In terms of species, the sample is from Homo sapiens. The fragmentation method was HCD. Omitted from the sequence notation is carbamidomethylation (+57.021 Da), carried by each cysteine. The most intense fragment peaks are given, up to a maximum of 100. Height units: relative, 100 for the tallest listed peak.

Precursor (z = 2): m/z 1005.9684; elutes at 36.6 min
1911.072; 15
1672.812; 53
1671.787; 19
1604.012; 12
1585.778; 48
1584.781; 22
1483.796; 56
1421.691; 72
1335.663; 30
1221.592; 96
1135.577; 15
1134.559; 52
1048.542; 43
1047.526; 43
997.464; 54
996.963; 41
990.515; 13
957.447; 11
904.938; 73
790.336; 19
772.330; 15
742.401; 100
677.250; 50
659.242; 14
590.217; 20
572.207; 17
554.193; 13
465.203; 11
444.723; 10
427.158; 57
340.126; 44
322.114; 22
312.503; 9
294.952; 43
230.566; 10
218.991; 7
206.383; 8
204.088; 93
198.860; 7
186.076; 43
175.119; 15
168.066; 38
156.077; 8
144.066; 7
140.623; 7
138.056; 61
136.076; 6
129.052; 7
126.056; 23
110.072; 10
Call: SDHSYSLSSGTTEEELLR 99%
Modifications: none; Formula: C83H131N23O35; Monoisotopic mass: 2009.9178 Da; Cleavages seen: 10 of 17; Organism: Homo sapiens; Neutral mass: 2009.922 Da
Peak labels: y1+ (175.12) | y8+ (990.52) | y9+ (1047.53) | y10+ (1134.56) | y11+ (1221.59) | y13+ (1421.69) | y14+ (1584.78) | y15+ (1671.79) | y16++ (904.94) | b3+ (340.13) | b4+ (427.16) | b5+ (590.22) | b6+ (677.25) | b7+ (790.34) | b3-H2O+ (322.11) | b5-H2O+ (572.21) | b6-H2O+ (659.24) | b7-H2O+ (772.33) | precursor-H2O++ (996.96) | precursor-NH3++ (997.46) | imm. H (110.07) | imm. Y (136.08)